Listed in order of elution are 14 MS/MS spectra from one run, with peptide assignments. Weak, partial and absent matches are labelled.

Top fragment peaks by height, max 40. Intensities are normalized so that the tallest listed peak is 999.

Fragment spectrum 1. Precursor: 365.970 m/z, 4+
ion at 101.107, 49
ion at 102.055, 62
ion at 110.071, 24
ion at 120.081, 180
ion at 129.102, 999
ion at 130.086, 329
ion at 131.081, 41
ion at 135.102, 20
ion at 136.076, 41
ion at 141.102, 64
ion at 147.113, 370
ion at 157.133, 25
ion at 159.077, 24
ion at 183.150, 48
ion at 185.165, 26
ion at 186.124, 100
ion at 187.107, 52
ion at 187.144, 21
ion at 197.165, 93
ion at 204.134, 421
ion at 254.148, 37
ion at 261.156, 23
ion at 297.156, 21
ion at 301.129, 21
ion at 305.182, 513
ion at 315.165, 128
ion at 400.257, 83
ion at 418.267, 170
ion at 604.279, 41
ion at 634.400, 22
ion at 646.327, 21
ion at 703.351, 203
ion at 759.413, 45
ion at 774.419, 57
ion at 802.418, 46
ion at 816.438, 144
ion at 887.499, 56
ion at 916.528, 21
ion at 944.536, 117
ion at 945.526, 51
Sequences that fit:
1) KLVNRFEGVLTGK	confident
What each peak is: 129.102 = y(1)-H2O | 305.182 = y(3) | 204.134 = y(2) | 147.113 = y(1) | 130.086 = y(1)-NH3 | 120.081 = imm. F | 418.267 = y(4) | 944.536 = b(8) | 186.124 = y(2)-H2O | 400.257 = y(4)-H2O | 102.055 = imm. E | 187.107 = y(2)-NH3 | 945.526 = b(8) isotope | 101.107 = a(1) | 131.081 = int(TG-CO) | 159.077 = int(TG) | 916.528 = a(8)

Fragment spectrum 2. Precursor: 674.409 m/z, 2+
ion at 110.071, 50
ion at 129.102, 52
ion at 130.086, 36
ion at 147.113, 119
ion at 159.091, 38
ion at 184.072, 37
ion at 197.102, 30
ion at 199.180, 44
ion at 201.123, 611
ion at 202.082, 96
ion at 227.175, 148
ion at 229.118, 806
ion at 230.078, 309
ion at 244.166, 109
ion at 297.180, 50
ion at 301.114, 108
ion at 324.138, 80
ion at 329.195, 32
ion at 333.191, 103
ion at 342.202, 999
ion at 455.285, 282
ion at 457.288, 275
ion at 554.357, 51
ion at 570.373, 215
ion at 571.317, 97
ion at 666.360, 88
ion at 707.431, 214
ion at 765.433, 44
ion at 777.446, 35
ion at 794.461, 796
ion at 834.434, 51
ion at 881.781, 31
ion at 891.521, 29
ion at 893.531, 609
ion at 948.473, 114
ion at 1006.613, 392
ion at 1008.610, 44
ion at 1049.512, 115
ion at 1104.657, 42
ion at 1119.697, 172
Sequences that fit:
1) DIILVSHLGRPK	confident
What each peak is: 342.202 = b(3) | 229.118 = b(2) | 794.461 = y(7) | 201.123 = a(2) | 893.531 = y(8) | 1006.613 = y(9) | 455.285 = b(4) | 457.288 = y(4) | 570.373 = y(5) | 707.431 = y(6) | 1119.697 = y(10) | 227.175 = int(II) | 147.113 = y(1) | 244.166 = y(2) | 129.102 = y(1)-H2O | 554.357 = b(5) | 110.071 = imm. H | 199.180 = int(II-CO) | 1104.657 = b(10) | 130.086 = y(1)-NH3 | 891.521 = b(8)
Another precursor seems to contribute: NDATNDTTALWK (2+, m/z 675.32): 230.078 = b(2) | 301.114 = b(3) | 333.191 = y(2) | 834.434 = y(7) | 948.473 = y(8) | 1049.512 = y(9)

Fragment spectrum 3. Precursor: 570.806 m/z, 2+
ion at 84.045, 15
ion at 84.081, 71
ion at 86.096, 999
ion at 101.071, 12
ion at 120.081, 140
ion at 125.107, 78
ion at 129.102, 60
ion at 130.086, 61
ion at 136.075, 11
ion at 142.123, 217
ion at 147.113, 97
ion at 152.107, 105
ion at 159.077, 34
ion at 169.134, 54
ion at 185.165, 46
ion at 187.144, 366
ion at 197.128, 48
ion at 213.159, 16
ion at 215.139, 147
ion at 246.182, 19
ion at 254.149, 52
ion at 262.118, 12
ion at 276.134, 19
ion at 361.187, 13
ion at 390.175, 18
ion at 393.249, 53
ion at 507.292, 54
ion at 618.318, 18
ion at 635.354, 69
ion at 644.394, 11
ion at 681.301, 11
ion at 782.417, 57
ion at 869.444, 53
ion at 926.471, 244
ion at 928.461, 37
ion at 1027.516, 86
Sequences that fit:
1) LTGSFQNFVK	confident
What each peak is: 86.096 = imm. L/I | 187.144 = a(2) | 926.471 = y(8) | 215.139 = b(2) | 120.081 = imm. F | 147.113 = y(1) | 1027.516 = y(9) | 84.081 = imm. K-NH3 | 635.354 = y(5) | 130.086 = y(1)-NH3 | 129.102 = y(1)-H2O | 782.417 = y(6) | 507.292 = y(4) | 393.249 = y(3) | 869.444 = y(7) | 254.149 = b(3)-H2O | 197.128 = b(2)-H2O | 159.077 = int(TG) | 276.134 = int(FQ) | 246.182 = y(2) | 390.175 = int(FQN) | 618.318 = y(5)-NH3 | 84.045 = imm. Q-NH3 | 361.187 = int(NFV) | 101.071 = imm. Q | 262.118 = int(NF)

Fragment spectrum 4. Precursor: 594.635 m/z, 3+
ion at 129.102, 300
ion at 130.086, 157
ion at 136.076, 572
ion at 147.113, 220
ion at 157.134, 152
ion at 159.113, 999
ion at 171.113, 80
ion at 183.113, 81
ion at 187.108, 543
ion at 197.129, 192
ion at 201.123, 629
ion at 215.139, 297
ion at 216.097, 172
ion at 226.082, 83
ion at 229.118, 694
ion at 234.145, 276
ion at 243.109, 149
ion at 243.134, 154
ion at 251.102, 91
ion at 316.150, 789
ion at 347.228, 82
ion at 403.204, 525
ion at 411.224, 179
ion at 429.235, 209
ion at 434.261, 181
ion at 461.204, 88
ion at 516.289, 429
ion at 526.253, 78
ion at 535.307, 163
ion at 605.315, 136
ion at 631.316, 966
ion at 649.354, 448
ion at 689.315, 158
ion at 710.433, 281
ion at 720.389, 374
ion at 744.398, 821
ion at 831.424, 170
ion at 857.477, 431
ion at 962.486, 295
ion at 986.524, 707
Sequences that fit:
1) VELDYSINQANTSLSK	possible
2) VEIDYSINQANTSLSK	possible
These differ only by I and L, which have the same mass.
What each peak is, assuming the first: 229.118 = b(2) | 201.123 = a(2) | 136.076 = imm. Y | 649.354 = y(6) | 720.389 = y(7) | 129.102 = y(1)-H2O | 215.139 = int(EL-CO) | 962.486 = y(9) | 234.145 = y(2) | 147.113 = y(1) | 434.261 = y(4) | 216.097 = int(NT) | 831.424 = y(8)-NH3 | 535.307 = y(5) | 689.315 = b(6)-H2O | 130.086 = y(1)-NH3 | 243.134 = int(EL) | 243.109 = int(NQ) | 251.102 = int(YS) | 347.228 = y(3)

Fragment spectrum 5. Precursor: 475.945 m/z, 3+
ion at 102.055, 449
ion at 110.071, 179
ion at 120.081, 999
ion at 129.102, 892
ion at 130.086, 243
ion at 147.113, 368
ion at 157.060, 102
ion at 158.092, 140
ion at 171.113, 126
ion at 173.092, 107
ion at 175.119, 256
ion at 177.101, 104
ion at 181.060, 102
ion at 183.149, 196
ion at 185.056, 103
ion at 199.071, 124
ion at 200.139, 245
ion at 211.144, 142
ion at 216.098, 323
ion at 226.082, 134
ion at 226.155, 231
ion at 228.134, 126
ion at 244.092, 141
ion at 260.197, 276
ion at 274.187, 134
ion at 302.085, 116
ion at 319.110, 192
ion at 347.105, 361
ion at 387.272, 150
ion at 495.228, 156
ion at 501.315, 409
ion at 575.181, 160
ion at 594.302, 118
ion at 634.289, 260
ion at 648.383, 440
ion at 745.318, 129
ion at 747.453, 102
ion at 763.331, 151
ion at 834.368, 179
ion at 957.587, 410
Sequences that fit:
1) NEPKPLVFNIVR	confident
What each peak is: 120.081 = imm. F | 102.055 = imm. E | 648.383 = y(5) | 957.587 = y(8) | 501.315 = y(4) | 216.098 = a(2) | 175.119 = y(1) | 387.272 = y(3) | 244.092 = b(2) | 158.092 = y(1)-NH3 | 226.082 = b(2)-H2O | 274.187 = y(2) | 747.453 = y(6)

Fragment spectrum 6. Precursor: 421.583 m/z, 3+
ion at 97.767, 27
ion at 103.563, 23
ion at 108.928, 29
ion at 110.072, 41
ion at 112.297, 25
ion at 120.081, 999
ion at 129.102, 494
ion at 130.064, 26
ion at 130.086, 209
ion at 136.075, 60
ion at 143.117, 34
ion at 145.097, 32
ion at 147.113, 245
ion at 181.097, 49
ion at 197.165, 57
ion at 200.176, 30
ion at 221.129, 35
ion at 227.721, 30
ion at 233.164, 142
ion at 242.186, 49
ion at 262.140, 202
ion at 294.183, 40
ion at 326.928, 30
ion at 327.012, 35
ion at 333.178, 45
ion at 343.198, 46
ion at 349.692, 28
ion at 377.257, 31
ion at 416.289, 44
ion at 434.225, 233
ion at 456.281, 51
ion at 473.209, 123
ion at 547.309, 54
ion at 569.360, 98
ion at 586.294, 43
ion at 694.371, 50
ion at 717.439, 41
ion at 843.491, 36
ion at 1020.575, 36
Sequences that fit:
1) KVDIIFITADK	confident
What each peak is: 120.081 = imm. F | 129.102 = y(1)-H2O | 147.113 = y(1) | 434.225 = y(4) | 130.086 = y(1)-NH3 | 262.140 = y(2) | 569.360 = b(5) | 547.309 = y(5) | 456.281 = b(4) | 694.371 = y(6) | 343.198 = b(3) | 333.178 = y(3) | 200.176 = a(2)

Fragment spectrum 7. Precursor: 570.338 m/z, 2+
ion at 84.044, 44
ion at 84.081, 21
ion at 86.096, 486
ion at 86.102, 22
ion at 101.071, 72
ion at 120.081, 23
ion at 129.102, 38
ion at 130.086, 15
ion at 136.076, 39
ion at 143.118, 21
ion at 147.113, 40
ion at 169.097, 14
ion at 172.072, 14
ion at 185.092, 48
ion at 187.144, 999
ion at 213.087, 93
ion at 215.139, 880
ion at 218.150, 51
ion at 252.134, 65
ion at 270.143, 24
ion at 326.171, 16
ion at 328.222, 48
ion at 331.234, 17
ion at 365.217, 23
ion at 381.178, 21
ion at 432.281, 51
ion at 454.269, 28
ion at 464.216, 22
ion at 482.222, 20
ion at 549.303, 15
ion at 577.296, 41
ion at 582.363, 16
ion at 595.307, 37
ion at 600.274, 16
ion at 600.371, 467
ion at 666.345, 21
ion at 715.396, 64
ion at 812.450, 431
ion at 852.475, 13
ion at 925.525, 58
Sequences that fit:
1) TLLPDPATLAK	confident
What each peak is: 187.144 = a(2) | 215.139 = b(2) | 86.096 = imm. L/I | 600.371 = y(6) | 812.450 = y(8) | 213.087 = int(PD) | 252.134 = int(PAT-H2O) | 715.396 = y(7) | 432.281 = y(4) | 218.150 = y(2) | 328.222 = b(3) | 185.092 = int(PD-CO) | 147.113 = y(1) | 129.102 = y(1)-H2O | 595.307 = int(PDPATL) | 454.269 = y(9)-H2O++ | 270.143 = int(PAT) | 381.178 = int(PDPA) | 84.081 = imm. K-NH3 | 482.222 = int(PDPAT) | 331.234 = y(3) | 326.171 = int(LPD) | 582.363 = y(6)-H2O | 130.086 = y(1)-NH3 | 169.097 = int(PA)

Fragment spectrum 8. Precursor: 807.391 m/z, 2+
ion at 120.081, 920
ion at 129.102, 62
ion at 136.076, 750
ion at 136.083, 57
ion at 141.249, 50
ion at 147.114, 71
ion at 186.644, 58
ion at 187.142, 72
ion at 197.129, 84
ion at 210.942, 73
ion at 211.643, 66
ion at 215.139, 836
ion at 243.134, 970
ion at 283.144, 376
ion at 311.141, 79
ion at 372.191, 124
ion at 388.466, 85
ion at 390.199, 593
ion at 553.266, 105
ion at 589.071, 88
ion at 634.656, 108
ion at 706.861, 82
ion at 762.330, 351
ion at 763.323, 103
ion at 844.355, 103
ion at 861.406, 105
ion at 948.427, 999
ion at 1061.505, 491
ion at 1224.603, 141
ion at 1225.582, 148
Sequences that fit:
1) EIFYISVNEENEK	confident
What each peak is: 948.427 = y(8) | 243.134 = b(2) | 120.081 = imm. F | 215.139 = a(2) | 136.076 = imm. Y | 390.199 = b(3) | 1061.505 = y(9) | 283.144 = int(FY-CO) | 762.330 = y(6) | 1224.603 = b(10) | 372.191 = b(3)-H2O | 553.266 = b(4) | 861.406 = y(7) | 763.323 = y(6) isotope | 844.355 = y(7)-NH3 | 311.141 = int(FY) | 147.114 = y(1) | 129.102 = y(1)-H2O

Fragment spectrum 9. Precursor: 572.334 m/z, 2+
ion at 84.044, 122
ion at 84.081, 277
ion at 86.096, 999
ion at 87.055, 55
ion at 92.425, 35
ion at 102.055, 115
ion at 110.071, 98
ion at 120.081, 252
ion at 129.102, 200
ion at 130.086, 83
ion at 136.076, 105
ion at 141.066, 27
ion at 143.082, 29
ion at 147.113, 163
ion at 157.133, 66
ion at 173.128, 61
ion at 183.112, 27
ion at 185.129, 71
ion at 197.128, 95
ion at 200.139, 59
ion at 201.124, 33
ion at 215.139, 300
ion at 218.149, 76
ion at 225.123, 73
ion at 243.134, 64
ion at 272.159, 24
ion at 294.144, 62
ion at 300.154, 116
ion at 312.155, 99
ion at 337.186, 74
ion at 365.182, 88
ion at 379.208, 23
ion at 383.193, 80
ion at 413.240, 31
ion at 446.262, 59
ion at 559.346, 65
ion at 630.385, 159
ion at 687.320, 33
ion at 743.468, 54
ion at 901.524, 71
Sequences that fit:
1) ELSAIAIDIAK	confident
What each peak is: 86.096 = imm. L/I | 215.139 = a(2) | 84.081 = imm. K-NH3 | 129.102 = y(1)-H2O | 147.113 = y(1) | 630.385 = y(6) | 84.044 = imm. E-H2O | 300.154 = int(AID) | 102.055 = a(1) | 312.155 = b(3)-H2O | 130.086 = y(1)-NH3 | 383.193 = b(4)-H2O | 218.149 = y(2) | 225.123 = b(2)-H2O | 185.129 = int(AI) | 901.524 = y(9) | 157.133 = int(AI-CO) | 559.346 = y(5) | 243.134 = b(2) | 200.139 = y(2)-H2O | 446.262 = y(4) | 743.468 = y(7) | 201.124 = y(2)-NH3 | 413.240 = int(IAID) | 272.159 = int(LSA)

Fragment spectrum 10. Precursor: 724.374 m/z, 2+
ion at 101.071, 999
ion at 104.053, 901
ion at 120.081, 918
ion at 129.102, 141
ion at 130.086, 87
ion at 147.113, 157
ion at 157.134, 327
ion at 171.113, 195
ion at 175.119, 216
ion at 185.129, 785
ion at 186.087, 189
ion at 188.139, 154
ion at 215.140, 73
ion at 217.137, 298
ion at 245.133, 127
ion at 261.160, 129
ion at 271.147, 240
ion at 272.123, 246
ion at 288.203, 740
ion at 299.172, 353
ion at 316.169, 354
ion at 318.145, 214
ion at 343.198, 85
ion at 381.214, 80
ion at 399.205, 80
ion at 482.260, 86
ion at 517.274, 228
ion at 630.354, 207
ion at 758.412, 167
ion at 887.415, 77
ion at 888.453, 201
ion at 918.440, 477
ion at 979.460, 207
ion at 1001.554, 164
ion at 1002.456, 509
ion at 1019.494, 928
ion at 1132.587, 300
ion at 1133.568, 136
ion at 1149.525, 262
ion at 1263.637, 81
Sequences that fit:
1) LAMLTC(+57.02)QINDLR	confident
What each peak is: 101.071 = imm. Q | 1019.494 = y(8) | 104.053 = imm. M | 185.129 = b(2) | 288.203 = y(2) | 1002.456 = y(8)-NH3 | 918.440 = y(7) | 316.169 = b(3) | 157.134 = a(2) | 1132.587 = y(9) | 217.137 = int(ML-CO) | 517.274 = y(4) | 175.119 = y(1) | 630.354 = y(5) | 758.412 = y(6) | 245.133 = int(ML) | 1263.637 = y(10) | 215.140 = int(LT)

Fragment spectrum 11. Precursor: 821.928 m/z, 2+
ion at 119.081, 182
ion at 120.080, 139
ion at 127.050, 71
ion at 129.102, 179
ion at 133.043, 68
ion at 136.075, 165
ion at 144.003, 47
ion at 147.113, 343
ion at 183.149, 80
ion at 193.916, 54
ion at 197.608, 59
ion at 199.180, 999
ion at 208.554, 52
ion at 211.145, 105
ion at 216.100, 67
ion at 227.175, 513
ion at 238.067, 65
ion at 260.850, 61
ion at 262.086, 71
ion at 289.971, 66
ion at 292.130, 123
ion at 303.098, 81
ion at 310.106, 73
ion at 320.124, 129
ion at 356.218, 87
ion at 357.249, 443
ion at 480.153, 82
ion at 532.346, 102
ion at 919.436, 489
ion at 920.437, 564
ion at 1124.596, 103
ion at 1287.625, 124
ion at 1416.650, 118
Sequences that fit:
1) LIEYSQQNFYPLK	probable
What each peak is: 199.180 = a(2) | 227.175 = b(2) | 357.249 = y(3) | 147.113 = y(1) | 129.102 = y(1)-H2O | 136.075 = imm. Y | 120.080 = imm. F | 1287.625 = y(10) | 211.145 = int(PL) | 356.218 = b(3) | 183.149 = int(PL-CO) | 216.100 = int(SQ)

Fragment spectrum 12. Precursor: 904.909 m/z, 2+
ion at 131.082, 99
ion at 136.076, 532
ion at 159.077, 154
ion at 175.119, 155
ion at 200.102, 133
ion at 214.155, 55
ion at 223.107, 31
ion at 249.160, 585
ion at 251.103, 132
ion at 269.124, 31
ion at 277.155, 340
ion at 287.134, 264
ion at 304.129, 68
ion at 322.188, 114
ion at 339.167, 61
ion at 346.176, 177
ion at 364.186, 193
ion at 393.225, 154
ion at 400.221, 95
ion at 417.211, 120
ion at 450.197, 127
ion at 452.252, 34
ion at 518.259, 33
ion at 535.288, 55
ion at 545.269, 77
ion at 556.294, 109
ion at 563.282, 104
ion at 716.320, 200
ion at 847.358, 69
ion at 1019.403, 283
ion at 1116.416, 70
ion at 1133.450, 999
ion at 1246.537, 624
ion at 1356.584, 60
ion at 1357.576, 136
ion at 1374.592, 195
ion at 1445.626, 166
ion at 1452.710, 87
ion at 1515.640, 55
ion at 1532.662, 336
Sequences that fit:
1) IYSAQINDGMC(+57.02)YAFR	confident
What each peak is: 1133.450 = y(9) | 1246.537 = y(10) | 249.160 = a(2) | 136.076 = imm. Y | 277.155 = b(2) | 1532.662 = y(13) | 1019.403 = y(8) | 287.134 = int(SAQ) | 716.320 = y(5) | 1374.592 = y(11) | 364.186 = b(3) | 346.176 = b(3)-H2O | 1445.626 = y(12) | 175.119 = y(1) | 393.225 = y(3) | 159.077 = int(SA) | 1357.576 = y(11)-NH3 | 200.102 = int(AQ) | 251.103 = int(YS) | 450.197 = int(YSAQ) | 417.211 = b(4)-H2O | 322.188 = y(2) | 556.294 = y(4) | 563.282 = b(5) | 131.082 = int(SA-CO) | 400.221 = int(SAQI) | 545.269 = b(5)-H2O | 1116.416 = y(9)-NH3 | 847.358 = y(6) | 1356.584 = y(11)-H2O | 535.288 = a(5) | 1515.640 = y(13)-NH3 | 269.124 = int(SAQ-H2O) | 223.107 = int(YS-CO)

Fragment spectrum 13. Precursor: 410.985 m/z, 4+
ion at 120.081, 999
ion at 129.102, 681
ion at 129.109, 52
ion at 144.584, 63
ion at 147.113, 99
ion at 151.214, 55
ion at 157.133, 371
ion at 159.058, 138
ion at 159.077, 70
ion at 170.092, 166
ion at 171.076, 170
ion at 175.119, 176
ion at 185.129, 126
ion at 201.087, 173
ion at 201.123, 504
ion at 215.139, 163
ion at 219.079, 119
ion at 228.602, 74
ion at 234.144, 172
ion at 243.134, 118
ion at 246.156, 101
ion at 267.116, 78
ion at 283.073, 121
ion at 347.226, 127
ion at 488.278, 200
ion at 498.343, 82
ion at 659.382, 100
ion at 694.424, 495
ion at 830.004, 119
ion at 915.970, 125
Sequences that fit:
1) NMALELFKPHLLSK	probable
What each peak is: 120.081 = imm. F | 129.102 = y(1)-H2O | 694.424 = y(6) | 234.144 = y(2) | 347.226 = y(3) | 147.113 = y(1)

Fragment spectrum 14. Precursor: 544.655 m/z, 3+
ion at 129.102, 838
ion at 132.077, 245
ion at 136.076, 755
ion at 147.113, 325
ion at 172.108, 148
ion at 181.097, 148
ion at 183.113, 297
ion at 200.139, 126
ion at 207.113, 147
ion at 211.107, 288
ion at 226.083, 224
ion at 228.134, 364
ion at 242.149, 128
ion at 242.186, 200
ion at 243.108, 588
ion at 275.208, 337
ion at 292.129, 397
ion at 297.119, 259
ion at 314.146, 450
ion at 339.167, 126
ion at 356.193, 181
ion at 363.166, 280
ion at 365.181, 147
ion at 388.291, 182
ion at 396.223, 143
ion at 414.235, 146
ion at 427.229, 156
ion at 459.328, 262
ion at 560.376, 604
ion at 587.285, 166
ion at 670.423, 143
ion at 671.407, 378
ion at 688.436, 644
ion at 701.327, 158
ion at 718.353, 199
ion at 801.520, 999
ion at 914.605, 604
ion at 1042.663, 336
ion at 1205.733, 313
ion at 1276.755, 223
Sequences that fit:
1) LNQAYQILQTALKK	likely
2) INQAYQILQTALKK	unlikely
These differ only by I and L, which have the same mass.
What each peak is, assuming the first: 801.520 = y(7) | 129.102 = y(1)-H2O | 136.076 = imm. Y | 688.436 = y(6) | 560.376 = y(5) | 914.605 = y(8) | 243.108 = int(NQ) | 314.146 = int(NQA) | 292.129 = int(YQ) | 671.407 = y(6)-NH3 | 228.134 = b(2) | 275.208 = y(2) | 1042.663 = y(9) | 147.113 = y(1) | 1205.733 = y(10) | 211.107 = b(2)-NH3 | 363.166 = int(QAY) | 459.328 = y(4) | 1276.755 = y(11) | 242.186 = int(LK) | 718.353 = b(6) | 388.291 = y(3) | 356.193 = b(3) | 701.327 = b(6)-NH3 | 427.229 = b(4) | 414.235 = int(LQTA) | 670.423 = y(6)-H2O | 242.149 = int(QI) | 200.139 = a(2) | 339.167 = b(3)-NH3

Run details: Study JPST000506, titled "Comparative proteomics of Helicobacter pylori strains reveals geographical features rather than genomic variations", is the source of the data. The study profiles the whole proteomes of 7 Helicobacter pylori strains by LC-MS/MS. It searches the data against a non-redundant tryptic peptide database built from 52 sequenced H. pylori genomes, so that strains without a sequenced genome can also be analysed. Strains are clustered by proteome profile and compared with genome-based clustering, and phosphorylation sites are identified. Experimental condition: organism: Helicobacter pylori. Proteolysis: trypsin.